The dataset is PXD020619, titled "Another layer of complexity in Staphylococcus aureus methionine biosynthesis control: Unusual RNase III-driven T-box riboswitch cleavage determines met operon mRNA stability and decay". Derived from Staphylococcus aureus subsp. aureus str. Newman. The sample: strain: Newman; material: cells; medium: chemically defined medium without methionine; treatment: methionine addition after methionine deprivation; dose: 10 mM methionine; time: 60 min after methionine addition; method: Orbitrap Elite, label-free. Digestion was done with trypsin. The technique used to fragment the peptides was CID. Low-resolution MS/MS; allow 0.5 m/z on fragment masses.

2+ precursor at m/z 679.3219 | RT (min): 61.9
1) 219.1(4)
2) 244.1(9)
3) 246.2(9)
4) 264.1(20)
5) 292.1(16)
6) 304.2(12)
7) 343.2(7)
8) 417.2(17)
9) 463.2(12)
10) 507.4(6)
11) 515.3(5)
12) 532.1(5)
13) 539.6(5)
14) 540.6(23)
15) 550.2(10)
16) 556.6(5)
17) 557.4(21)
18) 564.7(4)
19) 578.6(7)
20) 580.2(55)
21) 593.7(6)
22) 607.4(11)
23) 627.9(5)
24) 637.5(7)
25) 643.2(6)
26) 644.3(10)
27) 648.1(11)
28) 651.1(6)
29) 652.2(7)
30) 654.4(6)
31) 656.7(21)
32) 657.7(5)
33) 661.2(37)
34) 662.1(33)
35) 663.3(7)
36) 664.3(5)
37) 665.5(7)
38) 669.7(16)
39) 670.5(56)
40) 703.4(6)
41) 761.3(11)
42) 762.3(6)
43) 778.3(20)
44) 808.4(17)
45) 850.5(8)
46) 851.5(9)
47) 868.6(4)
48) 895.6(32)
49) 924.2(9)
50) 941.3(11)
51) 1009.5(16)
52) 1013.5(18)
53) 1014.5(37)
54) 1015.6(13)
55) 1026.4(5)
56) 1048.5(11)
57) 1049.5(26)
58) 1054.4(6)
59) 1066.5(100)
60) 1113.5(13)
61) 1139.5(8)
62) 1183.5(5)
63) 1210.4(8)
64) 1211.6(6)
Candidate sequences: {"(+57.02)-SFGNSEVYIER": "75%"}
Measured neutral mass: 1356.629 Da
Peak assignments:
1) 219.1(4) none
2) 244.1(9) none
3) 246.2(9) none
4) 264.1(20) a2
5) 292.1(16) b2
6) 304.2(12) y2
7) 343.2(7) none
8) 417.2(17) y3
9) 463.2(12) b4
10) 507.4(6) none
11) 515.3(5) none
12) 532.1(5) b5-H2O
13) 539.6(5) none
14) 540.6(23) none
15) 550.2(10) b5
16) 556.6(5) none
17) 557.4(21) none
18) 564.7(4) none
19) 578.6(7) none
20) 580.2(55) y4
21) 593.7(6) none
22) 607.4(11) y10^2
23) 627.9(5) none
24) 637.5(7) none
25) 643.2(6) none
26) 644.3(10) none
27) 648.1(11) none
28) 651.1(6) none
29) 652.2(7) none
30) 654.4(6) none
31) 656.7(21) none
32) 657.7(5) none
33) 661.2(37) b6-H2O
34) 662.1(33) none
35) 663.3(7) none
36) 664.3(5) none
37) 665.5(7) none
38) 669.7(16) none
39) 670.5(56) prec-H2O^2
40) 703.4(6) none
41) 761.3(11) b7-NH3
42) 762.3(6) b7-NH3 13C
43) 778.3(20) b7
44) 808.4(17) y6
45) 850.5(8) none
46) 851.5(9) none
47) 868.6(4) none
48) 895.6(32) y7
49) 924.2(9) none
50) 941.3(11) b8
51) 1009.5(16) y8
52) 1013.5(18) none
53) 1014.5(37) none
54) 1015.6(13) none
55) 1026.4(5) none
56) 1048.5(11) y9-H2O
57) 1049.5(26) y9-NH3
58) 1054.4(6) b9
59) 1066.5(100) y9
60) 1113.5(13) none
61) 1139.5(8) none
62) 1183.5(5) b10
63) 1210.4(8) none
64) 1211.6(6) none